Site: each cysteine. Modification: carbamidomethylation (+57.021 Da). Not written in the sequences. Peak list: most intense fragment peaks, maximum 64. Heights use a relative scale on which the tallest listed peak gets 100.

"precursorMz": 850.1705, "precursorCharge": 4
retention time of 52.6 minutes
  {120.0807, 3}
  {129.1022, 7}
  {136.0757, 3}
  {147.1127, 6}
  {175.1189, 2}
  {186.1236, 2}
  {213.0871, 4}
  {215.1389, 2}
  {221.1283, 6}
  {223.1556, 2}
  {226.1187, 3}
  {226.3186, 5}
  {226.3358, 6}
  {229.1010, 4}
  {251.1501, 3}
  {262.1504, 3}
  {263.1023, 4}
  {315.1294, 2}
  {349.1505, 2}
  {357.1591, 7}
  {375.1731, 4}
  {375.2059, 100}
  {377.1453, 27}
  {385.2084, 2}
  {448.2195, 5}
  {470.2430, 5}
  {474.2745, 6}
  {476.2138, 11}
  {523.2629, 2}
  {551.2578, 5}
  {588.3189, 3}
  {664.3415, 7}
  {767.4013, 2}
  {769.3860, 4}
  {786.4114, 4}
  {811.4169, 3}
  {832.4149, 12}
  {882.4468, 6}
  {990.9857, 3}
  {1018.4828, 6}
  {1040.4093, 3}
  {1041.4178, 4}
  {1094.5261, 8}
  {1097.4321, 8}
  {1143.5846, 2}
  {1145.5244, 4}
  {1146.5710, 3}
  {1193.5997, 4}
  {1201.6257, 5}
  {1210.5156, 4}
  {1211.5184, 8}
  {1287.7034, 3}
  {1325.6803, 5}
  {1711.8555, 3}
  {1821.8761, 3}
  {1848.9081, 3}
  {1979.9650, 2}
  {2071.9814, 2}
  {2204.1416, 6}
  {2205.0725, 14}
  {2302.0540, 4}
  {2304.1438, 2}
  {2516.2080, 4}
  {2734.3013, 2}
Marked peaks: 175.1189 is y1; 262.1504 is y2; 832.4149 is y7; 1018.4828 is y9; 1146.5710 is y10; 1711.8555 is y15; 1848.9081 is y16; 1979.9650 is y17; 2205.0725 is y19; 2304.1438 is y20; 2516.2080 is y22; 2734.3013 is y24; 315.1294 is b4; 551.2578 is b6; 664.3415 is b7; 811.4169 is b8; 882.4468 is b9; 1094.5261 is b11; 1193.5997 is b12; 523.2629 is a6; 357.1591 is internal PQM; 120.0807 is imm(F)
Plausible peptides:
  GGAEVHIFAPDVPQMHVIDHTKGEPSEKESR, secure, 99%
Mods: none
Elemental formula: C147H229N43O48S
Calculated mass: 3396.6521 Da
Mass error: +0.2 ppm
Explained intensity: 26%
Residues whose order the peaks leave open: G1-E4, V5-H6, P10-D11, P13-Q14, V17-T21, G23-E24, P25-E29

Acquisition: The sample was taken from Rattus norvegicus. Sample details: strain: Brown Norway; material: visual cortex. Proteolysis: trypsin. The mass spectrometer used for acquisition was Orbitrap Exploris 480.